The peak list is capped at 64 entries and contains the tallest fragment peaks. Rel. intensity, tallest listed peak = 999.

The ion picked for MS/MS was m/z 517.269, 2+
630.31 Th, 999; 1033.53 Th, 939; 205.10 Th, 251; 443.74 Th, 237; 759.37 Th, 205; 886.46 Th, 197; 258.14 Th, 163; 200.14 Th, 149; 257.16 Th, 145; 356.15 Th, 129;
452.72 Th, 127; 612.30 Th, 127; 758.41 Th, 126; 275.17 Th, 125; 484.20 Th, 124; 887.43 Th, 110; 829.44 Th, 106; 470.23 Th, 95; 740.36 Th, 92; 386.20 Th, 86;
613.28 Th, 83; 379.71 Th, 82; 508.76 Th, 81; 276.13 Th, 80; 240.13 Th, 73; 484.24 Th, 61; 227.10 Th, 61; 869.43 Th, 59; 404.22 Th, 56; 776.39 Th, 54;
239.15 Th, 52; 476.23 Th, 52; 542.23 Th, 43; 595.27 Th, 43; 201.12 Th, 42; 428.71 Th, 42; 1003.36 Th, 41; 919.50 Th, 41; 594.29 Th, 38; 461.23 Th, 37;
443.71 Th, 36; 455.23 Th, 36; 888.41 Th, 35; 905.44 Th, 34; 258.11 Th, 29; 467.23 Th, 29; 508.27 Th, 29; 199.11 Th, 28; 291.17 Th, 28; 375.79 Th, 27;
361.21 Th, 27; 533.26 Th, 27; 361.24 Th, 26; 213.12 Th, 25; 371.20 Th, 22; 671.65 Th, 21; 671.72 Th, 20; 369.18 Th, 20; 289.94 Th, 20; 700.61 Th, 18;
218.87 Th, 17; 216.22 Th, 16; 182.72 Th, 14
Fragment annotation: 275.17 y(2); 404.22 y(3); 533.26 y(4); 630.31 y(5); 758.41 y(6); 379.71 y(6)^2; 829.44 y(7); 886.46 y(8); 443.74 y(8)^2; 205.10 b(2); 276.13 b(3); 759.37 b(7); 887.43 b(8); 257.16 y(2)-18; 258.14 y(2)-17; 386.20 y(3)-18; 612.30 y(5)-18; 613.28 y(5)-17; 371.20 y(6)-17^2; 869.43 y(8)-17; 508.27 parent-18^2; 508.76 parent-17^2; 1033.53 parent; 199.11 internal-PE-28; 200.14 internal-AK; 227.10 internal-PE; 258.11 internal-EQ; 356.15 internal-PEE; 484.20 internal-PEEQ; 484.24 internal-KPEE
Matches:
  FGAKPEEQK	very high
Mods: none | Calculated monoisotopic mass: 1032.5240 Da | Matched intensity: 79% | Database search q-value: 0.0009 | Cleavage: one end was not made by the enzyme | Stretches of unproven order: none

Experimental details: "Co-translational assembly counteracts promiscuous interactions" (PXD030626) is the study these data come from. Taxon: Saccharomyces cerevisiae. Recorded for this sample: material: affinity pull-down eluate. The sample was digested using trypsin. Mass spectrometer used: Orbitrap Fusion Lumos. Charge deconvolution was applied to those fragments whose charge was readable.